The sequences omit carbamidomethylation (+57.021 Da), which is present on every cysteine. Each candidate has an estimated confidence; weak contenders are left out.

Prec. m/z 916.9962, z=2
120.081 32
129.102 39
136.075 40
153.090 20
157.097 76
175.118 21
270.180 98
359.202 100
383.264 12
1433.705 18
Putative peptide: (carb)-LLIYNTNSLQTGIPSR (prob. 0.40)
Precursor neutral mass: 1831.978 Da
Assigned peaks:
120.081 32 none
129.102 39 a1
136.075 40 Y immonium
153.090 20 none
157.097 76 b1
175.118 21 y1
270.180 98 b2
359.202 100 y3
383.264 12 b3
1433.705 18 y13-NH3

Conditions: This one is from Rattus norvegicus. The study defines the protein composition of scent marks deposited by female rats and compares it with voided urine and clitoral gland extracts to identify the tissue origin of scent proteins. Samples come from Brown Norway and Wistar Han laboratory females and from wild-caught females, and were analysed by label-free quantitative proteomics. Experimental condition: method: nanoLC-MS/MS, data-dependent acquisition, label-free. Proteolysis: trypsin.